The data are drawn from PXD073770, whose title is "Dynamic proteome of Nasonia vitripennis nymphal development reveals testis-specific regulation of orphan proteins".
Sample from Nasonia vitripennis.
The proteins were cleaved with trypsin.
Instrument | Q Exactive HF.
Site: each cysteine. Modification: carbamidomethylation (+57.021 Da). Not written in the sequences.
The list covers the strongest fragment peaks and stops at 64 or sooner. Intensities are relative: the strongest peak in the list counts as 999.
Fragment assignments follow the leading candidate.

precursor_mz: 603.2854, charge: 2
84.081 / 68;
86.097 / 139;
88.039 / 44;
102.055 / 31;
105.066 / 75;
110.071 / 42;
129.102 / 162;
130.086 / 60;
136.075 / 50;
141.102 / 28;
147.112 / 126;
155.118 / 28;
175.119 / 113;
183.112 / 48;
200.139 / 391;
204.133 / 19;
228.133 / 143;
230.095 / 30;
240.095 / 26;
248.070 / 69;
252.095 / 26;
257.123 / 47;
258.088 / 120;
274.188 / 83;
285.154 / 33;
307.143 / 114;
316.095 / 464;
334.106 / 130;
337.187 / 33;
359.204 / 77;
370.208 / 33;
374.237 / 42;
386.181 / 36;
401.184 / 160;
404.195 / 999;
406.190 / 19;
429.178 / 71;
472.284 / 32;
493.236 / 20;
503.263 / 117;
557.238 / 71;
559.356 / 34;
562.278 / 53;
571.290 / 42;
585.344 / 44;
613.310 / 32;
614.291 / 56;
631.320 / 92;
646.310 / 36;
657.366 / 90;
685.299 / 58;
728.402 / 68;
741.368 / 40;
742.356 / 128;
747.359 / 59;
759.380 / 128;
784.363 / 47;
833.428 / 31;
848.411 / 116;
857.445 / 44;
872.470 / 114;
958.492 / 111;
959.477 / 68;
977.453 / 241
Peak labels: y1 +K = 147.112 | y2 +C = 307.143 | y3 +P = 404.195 | y4 +V = 503.263 | y5 +Q = 631.320 | y6 +Q = 759.380 | y7 +I = 872.470 | b3 +EGM(ox) = 334.106 | y1-H2O = 129.102 | y1-NH3 = 130.086 | y3-H2O = 386.181 | y5-NH3 = 614.291 | y6-NH3 = 742.356 | b3-H2O = 316.095 | b4-H2O = 429.178 | b5-H2O = 557.238 | b6-H2O = 685.299 | b7-H2O = 784.363 | a1 = 102.055 | p-CH4SO(2+) = 571.290 | internal QV-CO = 200.139 | internal QV = 228.133 | internal PC-CO = 230.095 | internal QQ = 257.123 | internal PC = 258.088 | internal IQQ = 370.208 | imm. K-NH3 = 84.081 | imm. L/I = 86.097
Sequence: EGM(ox)IQQVPCK (confidence 99%)
Elemental formula: C49H84N14O17S2 | Calculated monoisotopic mass: 1204.5580 Da | Precursor error: -1.5 ppm | Explained intensity: 65% | Bond coverage: 7 of 9